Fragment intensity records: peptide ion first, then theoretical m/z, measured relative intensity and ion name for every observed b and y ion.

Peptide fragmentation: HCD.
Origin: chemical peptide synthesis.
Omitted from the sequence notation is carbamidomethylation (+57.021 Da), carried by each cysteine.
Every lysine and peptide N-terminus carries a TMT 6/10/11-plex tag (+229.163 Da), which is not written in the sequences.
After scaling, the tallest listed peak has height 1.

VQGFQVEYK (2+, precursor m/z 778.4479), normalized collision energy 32
```
329.239|1.000 [b1]
539.339|0.810 [y2]
457.297|0.630 [b2]
668.382|0.630 [y3]
789.446|0.630 [b5]
376.276|0.570 [y1]
1017.557|0.550 [b7]
1227.657|0.490 [y8]
1099.599|0.440 [y7]
767.450|0.400 [y4]
888.514|0.380 [b6]
661.387|0.370 [b4]
514.319|0.310 [b3]
895.509|0.250 [y5]
1180.620|0.190 [b8]
1042.577|0.150 [y6]
614.332|0.020 [y8(2+)]
```

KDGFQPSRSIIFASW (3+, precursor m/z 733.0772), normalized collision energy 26
```
292.129|1.000 [y2]
351.731|0.821 [b2(2+)]
953.551|0.731 [b13(2+)]
205.097|0.702 [y1]
517.805|0.567 [b5(2+)]
997.067|0.538 [b14(2+)]
844.498|0.388 [b11(2+)]
918.033|0.343 [b12(2+)]
1163.621|0.149 [y10]
453.776|0.134 [b4(2+)]
787.956|0.134 [b10(2+)]
363.166|0.105 [y3]
510.235|0.075 [y4]
294.218|0.045 [b1(2+)]
380.242|0.045 [b3(2+)]
687.898|0.045 [b8(2+)]
702.455|0.045 [b2]
731.414|0.030 [b9(2+)]
1034.604|0.030 [b5]
1495.769|0.030 [y13]
623.319|0.015 [y5]
```

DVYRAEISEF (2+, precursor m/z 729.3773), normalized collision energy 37
```
482.258|1.000 [b6(2+)]
1113.557|0.849 [y9]
345.197|0.740 [b1]
646.838|0.685 [b9(2+)]
444.266|0.548 [b2]
607.329|0.438 [b3]
166.086|0.343 [y1]
582.317|0.301 [b8(2+)]
963.510|0.219 [b6]
1014.489|0.192 [y8]
538.801|0.164 [b7(2+)]
417.737|0.096 [b5(2+)]
382.161|0.068 [y3]
851.426|0.068 [y7]
763.430|0.055 [b4]
1076.594|0.055 [b7]
295.129|0.041 [y2]
1163.626|0.041 [b8]
1292.668|0.041 [b9]
495.245|0.014 [y4]
```

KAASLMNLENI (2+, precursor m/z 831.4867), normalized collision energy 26
```
708.918|1.000 [b9(2+)]
765.939|0.660 [b10(2+)]
644.397|0.510 [b8(2+)]
587.855|0.390 [b7(2+)]
246.145|0.090 [y2]
530.833|0.090 [b6(2+)]
1060.659|0.070 [b6]
1174.702|0.070 [b7]
1416.828|0.070 [b9]
929.618|0.060 [b5]
1287.786|0.060 [b8]
465.313|0.040 [b5(2+)]
729.502|0.030 [b3]
816.534|0.030 [b4]
375.187|0.020 [y3]
658.465|0.020 [b2]
132.102|0.010 [y1]
488.271|0.010 [y4]
602.314|0.010 [y5]
733.355|0.010 [y6]
```

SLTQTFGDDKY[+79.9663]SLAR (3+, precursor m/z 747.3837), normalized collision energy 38
```
523.784|1.000 [y6(2+)]
175.119|0.960 [y1]
581.297|0.860 [y7(2+)]
317.202|0.550 [b1]
1033.516|0.530 [b14(2+)]
760.440|0.480 [b5]
430.286|0.470 [b2]
531.334|0.450 [b3]
659.393|0.440 [b4]
1079.557|0.410 [b8]
246.156|0.320 [y2]
1194.584|0.260 [b9]
997.997|0.210 [b13(2+)]
667.321|0.190 [y9(2+)]
905.932|0.190 [y13(2+)]
740.855|0.160 [y10(2+)]
776.425|0.150 [b10(2+)]
941.455|0.130 [b12(2+)]
359.240|0.110 [y3]
446.272|0.110 [y4]
689.302|0.110 [y5]
907.509|0.110 [b6]
638.810|0.100 [y8(2+)]
962.474|0.100 [y14(2+)]
964.530|0.090 [b7]
791.379|0.080 [y11(2+)]
1046.560|0.080 [y6]
1333.635|0.080 [y9]
897.939|0.070 [b11(2+)]
1161.587|0.070 [y7]
```

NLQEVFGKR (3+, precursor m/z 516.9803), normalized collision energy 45
```
344.213|1.000 [b1]
457.297|0.700 [b2]
585.356|0.680 [b3]
714.398|0.680 [b4]
175.119|0.620 [y1]
418.271|0.200 [y5(2+)]
736.467|0.140 [y4]
813.467|0.140 [b5]
964.578|0.100 [y6]
603.364|0.090 [y8(2+)]
835.535|0.090 [y5]
368.737|0.070 [y4(2+)]
589.398|0.070 [y3]
1092.636|0.060 [y7]
546.822|0.050 [y7(2+)]
295.203|0.040 [y3(2+)]
960.535|0.040 [b6]
482.793|0.030 [y6(2+)]
1017.557|0.030 [b7]
1205.720|0.030 [y8]
266.692|0.020 [y2(2+)]
532.377|0.010 [y2]
```

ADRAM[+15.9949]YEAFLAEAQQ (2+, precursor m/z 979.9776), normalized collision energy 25
```
906.943|1.000 [b14(2+)]
807.395|0.714 [b12(2+)]
842.914|0.571 [b13(2+)]
707.355|0.214 [b10(2+)]
742.874|0.214 [b11(2+)]
147.076|0.143 [y1]
275.135|0.143 [y2]
416.234|0.143 [b2]
1413.703|0.143 [b10]
1484.740|0.143 [b11]
346.172|0.071 [y3]
650.813|0.071 [b9(2+)]
1613.783|0.071 [b12]
1684.820|0.071 [b13]
```

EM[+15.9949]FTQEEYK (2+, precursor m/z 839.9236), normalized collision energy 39
```
359.213|1.000 [b1]
376.276|0.790 [y1]
539.339|0.690 [y2]
668.382|0.340 [y3]
925.483|0.270 [y5]
797.424|0.250 [y4]
1026.531|0.170 [y6]
506.248|0.120 [b2]
1173.599|0.090 [y7]
653.317|0.050 [b3]
754.364|0.040 [b4]
882.423|0.030 [b5]
1011.465|0.030 [b6]
1140.508|0.030 [b7]
```

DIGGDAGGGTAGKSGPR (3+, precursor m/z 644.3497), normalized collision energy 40
```
687.351|1.000 [b5]
622.849|0.860 [y12(2+)]
345.197|0.750 [b1]
793.926|0.440 [y16(2+)]
737.384|0.310 [y15(2+)]
758.388|0.250 [b6]
458.281|0.210 [b2]
175.119|0.200 [y1]
878.965|0.180 [b16(2+)]
1173.654|0.160 [y11]
872.431|0.140 [b8]
587.331|0.130 [y11(2+)]
815.410|0.130 [b7]
929.453|0.130 [b9]
329.193|0.120 [y3]
515.303|0.120 [b3]
572.324|0.120 [b4]
416.225|0.100 [y4]
1244.691|0.100 [y12]
708.873|0.090 [y14(2+)]
901.542|0.090 [y7]
1116.632|0.090 [y10]
272.172|0.070 [y2]
451.274|0.070 [y7(2+)]
558.820|0.070 [y10(2+)]
801.928|0.070 [b14(2+)]
1030.500|0.070 [b10]
1473.761|0.070 [y15]
530.309|0.060 [y9(2+)]
1059.611|0.060 [y9]
415.756|0.050 [y6(2+)]
680.363|0.050 [y13(2+)]
501.798|0.040 [y8(2+)]
1101.537|0.030 [b11]
1158.559|0.030 [b12]
1359.718|0.030 [y13]
1416.739|0.030 [y14]
387.245|0.020 [y5(2+)]
773.483|0.020 [y5]
```

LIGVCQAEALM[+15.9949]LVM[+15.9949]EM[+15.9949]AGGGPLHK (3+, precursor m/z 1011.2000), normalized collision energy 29
```
376.276|1.000 [y1]
894.536|0.667 [y7]
1171.634|0.556 [b9]
513.335|0.500 [y2]
965.573|0.500 [y8]
1100.597|0.444 [b8]
1284.718|0.444 [b10]
343.254|0.389 [b1]
612.428|0.389 [b4]
456.338|0.333 [b2]
723.471|0.333 [y4]
780.493|0.278 [y5]
447.772|0.222 [y7(2+)]
772.459|0.222 [b5]
837.514|0.222 [y6]
900.517|0.222 [b6]
971.555|0.222 [b7]
1241.651|0.222 [y10]
1431.754|0.222 [b11]
390.750|0.167 [y5(2+)]
483.290|0.167 [y8(2+)]
694.847|0.167 [y11(2+)]
1112.608|0.167 [y9]
1388.686|0.167 [y11]
1643.906|0.167 [b13]
362.239|0.111 [y4(2+)]
556.808|0.111 [y9(2+)]
1487.755|0.111 [y12]
1544.838|0.111 [b12]
257.171|0.056 [y2(2+)]
419.261|0.056 [y6(2+)]
621.329|0.056 [y10(2+)]
```

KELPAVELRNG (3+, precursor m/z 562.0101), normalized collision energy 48
```
358.739|1.000 [b2(2+)]
499.326|0.610 [b5(2+)]
459.267|0.510 [y4]
415.281|0.500 [b3(2+)]
463.807|0.280 [b4(2+)]
294.218|0.270 [b1(2+)]
855.468|0.220 [y8]
587.428|0.110 [b1]
716.471|0.110 [b2]
346.183|0.100 [y3]
548.860|0.100 [b6(2+)]
758.416|0.100 [y7]
190.082|0.080 [y2]
588.310|0.070 [y5]
687.378|0.060 [y6]
968.552|0.060 [y9]
829.555|0.050 [b3]
613.381|0.040 [b7(2+)]
997.645|0.030 [b5]
1097.595|0.030 [y10]
```